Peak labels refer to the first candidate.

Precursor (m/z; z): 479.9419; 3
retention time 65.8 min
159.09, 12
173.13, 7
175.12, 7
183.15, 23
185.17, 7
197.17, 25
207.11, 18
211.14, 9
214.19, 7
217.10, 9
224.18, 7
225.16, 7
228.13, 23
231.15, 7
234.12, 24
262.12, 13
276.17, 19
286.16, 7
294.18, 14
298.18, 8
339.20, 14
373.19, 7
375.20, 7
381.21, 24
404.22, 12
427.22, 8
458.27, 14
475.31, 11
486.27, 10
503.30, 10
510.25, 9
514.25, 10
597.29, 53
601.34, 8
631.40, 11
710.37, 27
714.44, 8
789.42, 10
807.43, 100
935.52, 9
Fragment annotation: internal PL-CO (183.15), internal PL (211.14), a2 (214.19), b2-H2O (224.18), b2-NH3 (225.16), internal IN (228.13), internal NF-CO (234.12), internal NF (262.12), y2-H2O (276.17), y2 (294.18), internal PLS (298.18), b3-NH3 (339.20), internal INF (375.20), y3 (381.21), y7 2+ (404.22), internal PLSE (427.22), a4 (475.31), b4-NH3 (486.27), b4 (503.30), y4 (510.25), internal PLSES (514.25), y5 (597.29), b5 (631.40), y6 (710.37), y7-H2O (789.42), y7 (807.43), y8 (935.52)
Best candidate: KINFKPLSESFK, high, 99%
Intensity explained: 78% | Backbone bonds with an ion: 7 of 11 | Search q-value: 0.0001 | Source protein: E1 ubiquitin-activating enzyme (A0A8R2AJ07) | Position in protein: 293-304 | Neutral mass: 1436.804 Da

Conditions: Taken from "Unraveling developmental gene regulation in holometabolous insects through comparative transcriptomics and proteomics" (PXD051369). Taxon: Bombyx mori. Sample details: material: whole animal; time: egg, freshly laid (white); stage: egg. The peptides result from digestion with trypsin. Acquired on Orbitrap Exploris 480 with HCD.